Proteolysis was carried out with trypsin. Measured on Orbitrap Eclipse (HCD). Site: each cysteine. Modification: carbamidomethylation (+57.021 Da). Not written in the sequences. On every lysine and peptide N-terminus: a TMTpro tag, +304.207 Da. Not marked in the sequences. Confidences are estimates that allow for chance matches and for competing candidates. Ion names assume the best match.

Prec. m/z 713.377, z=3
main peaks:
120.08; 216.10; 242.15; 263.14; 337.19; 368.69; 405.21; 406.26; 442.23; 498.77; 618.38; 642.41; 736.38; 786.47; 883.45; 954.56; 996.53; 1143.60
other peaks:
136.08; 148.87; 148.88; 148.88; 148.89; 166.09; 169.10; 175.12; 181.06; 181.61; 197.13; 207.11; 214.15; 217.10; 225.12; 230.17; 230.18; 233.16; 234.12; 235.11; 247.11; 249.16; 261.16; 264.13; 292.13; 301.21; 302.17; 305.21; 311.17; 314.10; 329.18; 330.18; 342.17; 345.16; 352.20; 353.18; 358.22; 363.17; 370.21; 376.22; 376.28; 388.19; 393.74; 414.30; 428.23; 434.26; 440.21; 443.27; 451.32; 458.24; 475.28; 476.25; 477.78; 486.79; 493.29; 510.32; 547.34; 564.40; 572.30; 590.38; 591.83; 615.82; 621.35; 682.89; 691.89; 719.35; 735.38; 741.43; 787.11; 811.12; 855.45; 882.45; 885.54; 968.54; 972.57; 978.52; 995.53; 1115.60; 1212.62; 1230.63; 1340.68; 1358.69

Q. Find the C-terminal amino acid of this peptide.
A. Phenylalanine (F).

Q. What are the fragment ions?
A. 120.08 = Imm-F, 136.08 = Imm-Y, 166.09 = y1, 207.11 = int FS-CO, 214.15 = int QL-CO, 216.10 = int SQ, 217.10 = int FS-H2O, 233.16 = int FL-CO, 235.11 = int FS, 242.15 = int QL, 261.16 = int FL, 263.14 = y2, 264.13 = int QY-CO, 292.13 = int QY, 305.21 = whole tag, 311.17 = int SQL-H2O, 329.18 = int SQL, 345.16 = int FSQ-H2O, 363.17 = int FSQ, 370.21 = int QLQ, 376.22 = y3, 405.21 = int LQY, 406.26 = b1, 475.28 = b2-H2O, 476.25 = int LFSQ, 493.29 = b2, 621.35 = b3, 719.35 = b4-NH3, 736.38 = b4, 855.45 = a5, 883.45 = b5, 968.54 = a6, 978.52 = b6-H2O, 996.53 = b6, 1115.60 = a7, 1143.60 = b7, 1212.62 = b8-H2O, 1230.63 = b8, 1340.68 = b9-H2O, 1358.69 = b9

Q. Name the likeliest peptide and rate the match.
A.
- TSQDFLFSQLQYLPF	0.99

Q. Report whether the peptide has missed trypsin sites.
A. No site was missed.

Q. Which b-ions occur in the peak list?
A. b1, b2, b3, b4, b5, b6, b7, b8 and b9.